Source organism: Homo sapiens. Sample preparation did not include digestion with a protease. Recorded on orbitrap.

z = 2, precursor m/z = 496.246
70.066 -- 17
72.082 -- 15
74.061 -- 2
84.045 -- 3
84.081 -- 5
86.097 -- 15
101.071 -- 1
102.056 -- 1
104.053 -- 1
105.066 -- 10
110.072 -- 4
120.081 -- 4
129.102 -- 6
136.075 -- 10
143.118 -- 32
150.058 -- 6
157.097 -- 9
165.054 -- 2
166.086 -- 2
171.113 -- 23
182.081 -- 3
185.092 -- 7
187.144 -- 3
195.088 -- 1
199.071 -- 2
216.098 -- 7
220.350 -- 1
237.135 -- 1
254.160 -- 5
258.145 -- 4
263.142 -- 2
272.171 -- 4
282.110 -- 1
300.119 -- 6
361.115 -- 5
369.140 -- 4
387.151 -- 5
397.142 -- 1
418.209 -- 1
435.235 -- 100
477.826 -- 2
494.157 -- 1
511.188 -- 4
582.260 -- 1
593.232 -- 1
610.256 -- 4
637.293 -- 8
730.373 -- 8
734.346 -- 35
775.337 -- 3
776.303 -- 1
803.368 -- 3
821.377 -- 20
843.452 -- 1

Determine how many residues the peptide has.
9 residues.

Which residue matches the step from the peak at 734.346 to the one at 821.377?
The peaks are 87.031 apart, matching serine (S) with residue mass 87.032.

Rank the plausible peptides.
1) AVSPSDPRY | very high

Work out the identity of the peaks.
70.066 imm P; 72.082 imm V; 136.075 imm Y; 143.118 a2; 157.097 internal-SP-CO; 171.113 b2; 182.081 y1; 185.092 internal-SP; 254.160 internal-PR; 258.145 b3; 282.110 internal-PSD-H2O; 300.119 internal-PSD; 387.151 internal-SPSD; 418.209 y3-NH3; 435.235 y3; 637.293 y5; 734.346 y6; 803.368 y7-H2O; 821.377 y7

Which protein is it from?
28S rRNA (cytosine-C(5))-methyltransferase (NSUN5, Q96P11), residues 288 to 296.